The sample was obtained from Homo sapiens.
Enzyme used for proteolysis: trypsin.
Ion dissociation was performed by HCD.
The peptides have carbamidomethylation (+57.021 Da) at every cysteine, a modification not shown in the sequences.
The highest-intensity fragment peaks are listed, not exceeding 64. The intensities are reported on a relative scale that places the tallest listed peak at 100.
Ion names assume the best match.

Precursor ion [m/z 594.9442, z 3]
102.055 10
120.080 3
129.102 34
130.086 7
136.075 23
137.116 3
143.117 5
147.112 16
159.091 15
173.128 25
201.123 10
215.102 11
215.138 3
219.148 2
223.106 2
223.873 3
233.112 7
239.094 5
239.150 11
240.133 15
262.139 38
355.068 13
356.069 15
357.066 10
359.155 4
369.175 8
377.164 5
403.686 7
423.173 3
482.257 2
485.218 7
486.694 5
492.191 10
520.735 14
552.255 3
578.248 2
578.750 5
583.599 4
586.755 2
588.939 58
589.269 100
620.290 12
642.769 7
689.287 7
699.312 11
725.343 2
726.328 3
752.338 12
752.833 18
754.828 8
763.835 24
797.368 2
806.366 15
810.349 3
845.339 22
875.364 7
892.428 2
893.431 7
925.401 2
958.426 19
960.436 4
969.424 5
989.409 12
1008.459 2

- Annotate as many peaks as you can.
  147.112 = y1 +K | 262.139 = y2 +D | 377.164 = y3 +D | 492.191 = y4 +D | 620.290 = y5 +K | 806.366 = y6 +W | 403.686 = y6^2+ | 969.424 = y7 +Y | 485.218 = y7^2+ | 520.735 = y8^2+ +A | 578.248 = y9^2+ +D | 642.769 = y10^2+ +E | 699.312 = y11^2+ +L | 763.835 = y12^2+ +E | 552.255 = y13^3+ +K | 129.102 = y1-H2O | 130.086 = y1-NH3 | 359.155 = y3-H2O | 754.828 = y12-H2O^2+ | 239.150 = b2-H2O | 240.133 = b2-NH3 | 120.080 = b2-H2O^2+ | 369.175 = b3-NH3 | 482.257 = b4-NH3 | 725.343 = b6-H2O | 726.328 = b6-NH3 | 797.368 = b7-NH3 | 960.436 = b8-NH3 | 752.338 = b12-H2O^2+ | 752.833 = b12-NH3^2+ | 810.349 = b13-NH3^2+ | 588.939 = precursor-H2O^3+ | 589.269 = precursor-NH3^3+ | 102.055 = immonium E | 136.075 = immonium Y | 159.091 = immonium W

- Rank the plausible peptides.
  QKELEDAYWKDDDK (confidence 99%)